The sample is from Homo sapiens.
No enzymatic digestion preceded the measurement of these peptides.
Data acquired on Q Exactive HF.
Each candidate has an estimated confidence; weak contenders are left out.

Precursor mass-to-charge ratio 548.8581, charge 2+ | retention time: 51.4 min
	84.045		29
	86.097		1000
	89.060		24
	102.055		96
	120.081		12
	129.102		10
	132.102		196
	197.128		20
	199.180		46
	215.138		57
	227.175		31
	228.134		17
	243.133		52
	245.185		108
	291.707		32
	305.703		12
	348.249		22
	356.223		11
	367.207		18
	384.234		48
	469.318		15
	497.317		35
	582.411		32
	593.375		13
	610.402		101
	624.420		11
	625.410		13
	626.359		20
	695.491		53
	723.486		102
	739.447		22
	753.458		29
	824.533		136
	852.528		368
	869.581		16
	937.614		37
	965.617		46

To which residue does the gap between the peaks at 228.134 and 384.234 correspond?
The spacing comes out at 156.100. That corresponds to arginine (R), residue mass 156.101.

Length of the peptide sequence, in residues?
A total of 9 residues.

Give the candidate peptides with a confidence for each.
* VQRILLELL, secure

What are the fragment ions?
84.05 is immonium E-H2O, 86.10 is immonium L/I, 102.06 is immonium E, 132.10 is y1+, 215.14 is internal-LE-CO, 227.18 is y2-H2O+, 228.13 is b2+, 243.13 is internal-LE, 245.19 is y2+, 305.70 is b5++, 367.21 is b3-NH3+, 384.23 is b3+, 497.32 is b4+, 582.41 is a5+, 593.38 is b5-NH3+, 610.40 is b5+, 695.49 is a6+, 723.49 is b6+, 824.53 is a7+, 852.53 is b7+, 869.58 is y7+, 937.61 is a8+, 965.62 is b8+

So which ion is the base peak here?
m/z 86.097, ion immonium L/I, the immonium ion of leucine or isoleucine.